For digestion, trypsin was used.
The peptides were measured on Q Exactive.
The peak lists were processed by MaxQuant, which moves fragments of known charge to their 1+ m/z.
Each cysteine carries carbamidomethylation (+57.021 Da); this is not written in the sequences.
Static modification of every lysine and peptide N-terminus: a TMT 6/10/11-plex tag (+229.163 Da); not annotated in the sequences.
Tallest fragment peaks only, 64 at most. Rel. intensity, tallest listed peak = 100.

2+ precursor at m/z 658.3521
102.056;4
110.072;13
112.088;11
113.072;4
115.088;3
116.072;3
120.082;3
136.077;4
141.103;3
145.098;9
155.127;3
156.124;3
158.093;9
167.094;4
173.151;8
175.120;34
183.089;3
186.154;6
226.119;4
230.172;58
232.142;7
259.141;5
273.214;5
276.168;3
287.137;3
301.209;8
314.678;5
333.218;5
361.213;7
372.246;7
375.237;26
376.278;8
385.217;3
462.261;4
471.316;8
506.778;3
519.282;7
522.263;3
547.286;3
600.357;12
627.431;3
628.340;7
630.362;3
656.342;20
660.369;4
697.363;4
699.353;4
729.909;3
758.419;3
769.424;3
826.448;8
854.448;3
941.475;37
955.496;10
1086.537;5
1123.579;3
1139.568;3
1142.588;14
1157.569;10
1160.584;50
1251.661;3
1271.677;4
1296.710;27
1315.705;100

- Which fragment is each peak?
  y1 175.120
y2 276.168
y3 375.237
y5 547.286
y6 660.369
y8 854.448
y9 955.496
b1 361.213
b2 462.261
b3 519.282
b4 656.342
b5 769.424
b5^2+ 385.217
b6 826.448
b7 941.475
y1-NH3 158.093
y2-NH3 259.141
b9-H2O 1123.579
a1 333.218
precursor 1315.705
imm H 110.072
imm R-NH3 112.088
intact tag 230.172

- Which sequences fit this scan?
  MTGHLGDVTR
Estimated confidence: high

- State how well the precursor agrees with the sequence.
  From the calculated m/z, 658.3531, an error of -1.6 ppm follows.

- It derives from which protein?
  Large ribosomal subunit protein uL3 (rplC, Q0K619), residues 164 to 173.